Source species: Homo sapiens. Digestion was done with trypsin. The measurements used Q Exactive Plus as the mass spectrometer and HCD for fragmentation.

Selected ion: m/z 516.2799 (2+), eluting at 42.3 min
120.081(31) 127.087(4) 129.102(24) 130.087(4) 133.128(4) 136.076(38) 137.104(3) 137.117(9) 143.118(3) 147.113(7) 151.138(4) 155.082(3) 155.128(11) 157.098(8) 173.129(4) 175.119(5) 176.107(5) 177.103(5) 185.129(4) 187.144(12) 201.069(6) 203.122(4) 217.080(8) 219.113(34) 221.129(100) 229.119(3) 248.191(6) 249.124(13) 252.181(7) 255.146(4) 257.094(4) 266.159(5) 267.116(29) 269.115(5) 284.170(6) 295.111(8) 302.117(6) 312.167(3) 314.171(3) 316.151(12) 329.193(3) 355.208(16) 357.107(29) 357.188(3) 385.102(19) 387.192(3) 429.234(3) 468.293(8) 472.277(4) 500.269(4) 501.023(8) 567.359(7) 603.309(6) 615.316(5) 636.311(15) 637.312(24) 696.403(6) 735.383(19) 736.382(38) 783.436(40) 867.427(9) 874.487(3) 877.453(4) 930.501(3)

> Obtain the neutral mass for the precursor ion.
A neutral mass of 1030.545 Da follows from (m/z − 1.00728) × 2.

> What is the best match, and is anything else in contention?
  TFSEVLAEK(+8.01), very strong, 99%

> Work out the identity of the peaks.
y1	155.128
y2	284.170
y3	355.208
y4	468.293
y5	567.359
y6	696.403
y7	783.436
y8	930.501
b2	249.124
y1-H2O	137.117
y2-H2O	266.159
a2	221.129
internal LAE	314.171
internal SEV	316.151
internal SEVL	429.234
immonium F	120.081

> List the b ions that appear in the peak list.
b2.

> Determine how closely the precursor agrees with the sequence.
The theoretical value, m/z 516.2786, yields a relative error of +2.5 ppm.

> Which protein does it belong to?
Zinc finger CCCH domain-containing protein 11A (ZC3H11A, O75152), residues 405 to 413.

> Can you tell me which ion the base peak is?
Peak at m/z 221.129, assigned a2: the first 2 residues (TF), charge 1+, minus CO.